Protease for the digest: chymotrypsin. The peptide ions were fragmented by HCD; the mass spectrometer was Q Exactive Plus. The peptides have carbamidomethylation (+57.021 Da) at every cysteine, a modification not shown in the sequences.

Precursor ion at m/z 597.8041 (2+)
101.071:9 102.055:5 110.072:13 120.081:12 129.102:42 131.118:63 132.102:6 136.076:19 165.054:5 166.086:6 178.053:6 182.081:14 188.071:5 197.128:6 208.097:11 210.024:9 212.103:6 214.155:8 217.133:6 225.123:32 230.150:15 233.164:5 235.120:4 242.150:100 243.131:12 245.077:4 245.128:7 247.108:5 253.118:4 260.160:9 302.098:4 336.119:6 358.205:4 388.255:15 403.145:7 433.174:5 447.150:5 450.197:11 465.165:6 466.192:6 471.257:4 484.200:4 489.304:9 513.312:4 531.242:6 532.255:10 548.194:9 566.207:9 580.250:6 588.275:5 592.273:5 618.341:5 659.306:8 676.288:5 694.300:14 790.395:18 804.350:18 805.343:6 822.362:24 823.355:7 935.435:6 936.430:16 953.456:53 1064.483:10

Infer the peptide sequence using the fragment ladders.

Precursor (2+) at m/z 597.8041: neutral mass 1193.594 Da.

Series: y; read from: C-terminus; start: water plus a proton (19.018):
y1 132.102: +113.084 = L/I
y2 260.160: +128.058 = Q
y3 388.255: +128.095 = K
y4 489.304: +101.049 = T
y5 618.341: +129.037 = E
y7 790.395: +172.054 = maybe D + G; order not shown
y8 953.456: +163.061 = Y
Taking the last y ion from MH+ leaves 241.14 = maybe L/I + Q; order not shown

Partial sequence: [241.14]Y[172.054]ETKQL. Leu and Ile weigh the same, so both are written L.

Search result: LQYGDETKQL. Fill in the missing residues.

- LQ: calculated 241.143, observed 241.14
- GD: calculated 172.048, observed 172.054
Its calculated mass is 1193.593 Da, and the precursor gives 1193.594.

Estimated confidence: 0.99
Marked peaks: y1 132.102; y2 260.160; y3 388.255; y4 489.304; y5 618.341; y7 790.395; y8 953.456; b2 242.150; b9²⁺ 532.255; y2-NH3 243.131; y8-NH3 936.430; y9-NH3 1064.483; b2-NH3 225.123; a2 214.155; internal TK 230.150; internal DE 245.077; internal GDE 302.098; internal YGD 336.119; internal TKQ 358.205; internal GDET 403.145; internal YGDE 465.165; imm(Q) 101.071; imm(E) 102.055; imm(Y) 136.076